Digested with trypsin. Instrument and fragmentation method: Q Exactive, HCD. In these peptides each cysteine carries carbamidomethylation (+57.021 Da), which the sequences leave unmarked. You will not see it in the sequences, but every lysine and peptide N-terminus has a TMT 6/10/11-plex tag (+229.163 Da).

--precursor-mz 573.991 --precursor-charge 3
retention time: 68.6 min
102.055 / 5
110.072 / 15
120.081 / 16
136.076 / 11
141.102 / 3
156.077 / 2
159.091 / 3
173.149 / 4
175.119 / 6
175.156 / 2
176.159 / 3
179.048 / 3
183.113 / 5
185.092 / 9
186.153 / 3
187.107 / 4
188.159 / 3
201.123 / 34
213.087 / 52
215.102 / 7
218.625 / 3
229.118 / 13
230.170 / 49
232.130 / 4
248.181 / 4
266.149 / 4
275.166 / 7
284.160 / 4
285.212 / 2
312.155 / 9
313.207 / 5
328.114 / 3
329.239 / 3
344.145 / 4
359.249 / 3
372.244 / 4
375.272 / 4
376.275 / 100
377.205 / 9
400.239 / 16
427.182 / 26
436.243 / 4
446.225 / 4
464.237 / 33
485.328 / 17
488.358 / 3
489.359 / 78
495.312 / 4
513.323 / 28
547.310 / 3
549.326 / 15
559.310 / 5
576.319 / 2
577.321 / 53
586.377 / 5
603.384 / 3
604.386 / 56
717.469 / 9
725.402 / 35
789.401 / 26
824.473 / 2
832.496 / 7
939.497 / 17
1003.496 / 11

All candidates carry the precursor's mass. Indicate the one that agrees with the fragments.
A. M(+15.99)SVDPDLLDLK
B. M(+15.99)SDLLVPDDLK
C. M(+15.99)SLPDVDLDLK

Option C.

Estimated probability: 0.99
Fragment ions:
183.113  int(SL-H2O)
185.092  int(PD-CO)
187.107  int(DV-CO)
201.123  int(SL)
213.087  int(PD)
215.102  int(DV)
229.118  int(DL)
230.170  tag ion
312.155  int(PDV)
344.145  int(DLD)
359.249  y1-NH3
376.275  y1
377.205  b1
400.239  b2-CH4SO
427.182  int(PDVD)
436.243  a2
446.225  b2-H2O
464.237  b2
489.359  y2
513.323  b3-CH4SO
549.326  a3
559.310  b3-H2O
577.321  b3
586.377  y3-H2O
604.386  y3
717.469  y4
725.402  b5-CH4SO
789.401  b5
824.473  b6-CH4SO
832.496  y5
939.497  b7-CH4SO
1003.496  b7